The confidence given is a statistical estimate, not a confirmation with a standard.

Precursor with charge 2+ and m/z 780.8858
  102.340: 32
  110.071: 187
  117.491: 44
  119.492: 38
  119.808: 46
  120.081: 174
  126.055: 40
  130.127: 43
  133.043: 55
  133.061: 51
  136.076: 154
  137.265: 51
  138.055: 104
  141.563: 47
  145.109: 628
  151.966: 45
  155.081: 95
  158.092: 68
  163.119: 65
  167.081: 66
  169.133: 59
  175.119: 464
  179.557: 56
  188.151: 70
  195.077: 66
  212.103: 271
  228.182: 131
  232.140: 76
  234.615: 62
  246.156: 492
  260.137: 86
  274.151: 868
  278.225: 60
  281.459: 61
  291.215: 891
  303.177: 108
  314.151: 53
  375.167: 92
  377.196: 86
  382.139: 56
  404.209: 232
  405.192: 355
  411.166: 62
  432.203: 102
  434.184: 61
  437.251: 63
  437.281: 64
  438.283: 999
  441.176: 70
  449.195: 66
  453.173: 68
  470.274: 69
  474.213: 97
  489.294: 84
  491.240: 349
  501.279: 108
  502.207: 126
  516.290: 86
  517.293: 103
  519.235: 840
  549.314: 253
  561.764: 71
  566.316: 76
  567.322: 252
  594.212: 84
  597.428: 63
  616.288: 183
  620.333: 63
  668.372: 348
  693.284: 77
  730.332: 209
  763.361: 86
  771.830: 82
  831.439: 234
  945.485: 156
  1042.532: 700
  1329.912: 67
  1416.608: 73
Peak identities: y1 = 291.215 | y2 = 438.283 | y3 = 567.322 | y4 = 668.372 | y5 = 831.439 | y6 = 945.485 | y7 = 1042.532 | b1 = 274.151 | b2 = 405.192 | b3 = 519.235 | b4 = 616.288 | b5 = 730.332 | y3-H2O = 549.314 | b3-NH3 = 502.207 | a1 = 246.156 | a2 = 377.196 | a3 = 491.240 | int NP = 212.103 | int PNY = 375.167 | immonium F = 120.081 | immonium Y = 136.076 | tag ion = 145.109
Candidates: {"[iTRAQ4plex]-EMNPNYTEFK[iTRAQ4plex]": "very strong"}
Elemental formula: C64[13C]6H105N15[15N]2O21S; Monoisotopic mass: 1559.7534 Da; Mass error: +2.4 ppm; Matched intensity: 66%; Bonds covered: 9 of 9

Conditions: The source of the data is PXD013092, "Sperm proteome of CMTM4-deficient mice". The analysed material came from Mus musculus. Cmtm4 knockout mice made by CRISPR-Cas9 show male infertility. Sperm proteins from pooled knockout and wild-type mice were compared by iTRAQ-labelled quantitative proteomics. Sample details: material: sperm; itraq mix: Cmtm4 knockout and wild type. The peptides result from digestion with trypsin. The instrument was Q Exactive.